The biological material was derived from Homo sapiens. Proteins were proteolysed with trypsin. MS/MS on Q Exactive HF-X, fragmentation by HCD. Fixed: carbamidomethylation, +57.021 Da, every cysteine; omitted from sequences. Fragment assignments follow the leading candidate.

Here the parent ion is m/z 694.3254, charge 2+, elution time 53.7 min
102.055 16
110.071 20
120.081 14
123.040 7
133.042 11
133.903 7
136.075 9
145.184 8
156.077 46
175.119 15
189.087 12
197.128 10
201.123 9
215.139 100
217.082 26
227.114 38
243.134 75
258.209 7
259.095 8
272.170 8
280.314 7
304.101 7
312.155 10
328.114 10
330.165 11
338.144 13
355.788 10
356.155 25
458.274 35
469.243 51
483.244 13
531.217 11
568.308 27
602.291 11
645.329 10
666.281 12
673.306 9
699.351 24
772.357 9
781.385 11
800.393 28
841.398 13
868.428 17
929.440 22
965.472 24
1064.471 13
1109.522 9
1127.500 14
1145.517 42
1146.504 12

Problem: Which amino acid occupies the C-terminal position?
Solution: Histidine, i.e. H.

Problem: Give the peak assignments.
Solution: [(215.14, "a2+"), (243.13, "b2+"), (469.24, "y4+"), (156.08, "y1+"), (1145.52, "y10+"), (227.11, "y2+"), (800.39, "y7+"), (568.31, "y5+"), (217.08, "internal ES"), (356.16, "y3+"), (699.35, "y6+"), (929.44, "y8+"), (110.07, "imm. H"), (102.06, "imm. E"), (1127.50, "y10-H2O+"), (338.14, "y3-H2O+"), (189.09, "internal ES-CO"), (330.17, "b3+"), (312.16, "b3-H2O+"), (259.10, "internal EE")]

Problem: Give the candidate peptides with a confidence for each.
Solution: {"LESEETMVLEAH": "confident, 99%"}

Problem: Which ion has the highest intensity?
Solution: For m/z 215.139, the assignment is a2+: the first 2 residues (LE), charge 1+, minus CO.

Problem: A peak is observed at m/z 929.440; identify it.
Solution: At m/z 929.440: y8+, corresponding to the last 8 residues (ETMVLEAH), charge 1+.

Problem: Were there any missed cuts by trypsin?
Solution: No site was missed.

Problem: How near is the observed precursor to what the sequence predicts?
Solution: That is an error of +1.8 ppm, since the calculated m/z is 694.3241.